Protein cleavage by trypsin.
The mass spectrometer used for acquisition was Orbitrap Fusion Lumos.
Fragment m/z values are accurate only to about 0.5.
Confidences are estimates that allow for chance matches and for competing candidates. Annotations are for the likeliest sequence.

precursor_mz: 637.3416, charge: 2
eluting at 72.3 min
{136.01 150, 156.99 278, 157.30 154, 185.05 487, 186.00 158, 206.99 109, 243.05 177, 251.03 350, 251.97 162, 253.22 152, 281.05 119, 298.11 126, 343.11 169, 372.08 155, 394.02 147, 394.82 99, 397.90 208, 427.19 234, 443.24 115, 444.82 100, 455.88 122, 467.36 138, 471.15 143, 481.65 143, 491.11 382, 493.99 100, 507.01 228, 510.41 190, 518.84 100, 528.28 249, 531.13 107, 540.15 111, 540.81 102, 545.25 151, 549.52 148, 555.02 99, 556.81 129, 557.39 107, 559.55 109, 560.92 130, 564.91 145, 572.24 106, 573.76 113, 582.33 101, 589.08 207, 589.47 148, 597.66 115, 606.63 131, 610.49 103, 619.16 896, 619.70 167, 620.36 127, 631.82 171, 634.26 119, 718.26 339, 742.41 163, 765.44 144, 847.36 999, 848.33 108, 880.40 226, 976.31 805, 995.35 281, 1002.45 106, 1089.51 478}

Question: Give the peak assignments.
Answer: y5 at 491.11; y6 at 619.16; y7 at 718.26; y8 at 847.36; y9 at 976.31; y10 at 1089.51; y10^2+ at 545.25; b2 at 185.05; b3 at 298.11; b4 at 427.19; b7-18 at 765.44; a5 at 528.28; a2 or y1-18 at 156.99; y8 isotope at 848.33

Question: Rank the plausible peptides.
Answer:
1. ALLEEVQSTGAR 0.99

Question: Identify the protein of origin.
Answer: Protein deglycase HchA (hchA, Q0K1I7), residues 282 to 293.

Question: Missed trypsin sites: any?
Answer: None present.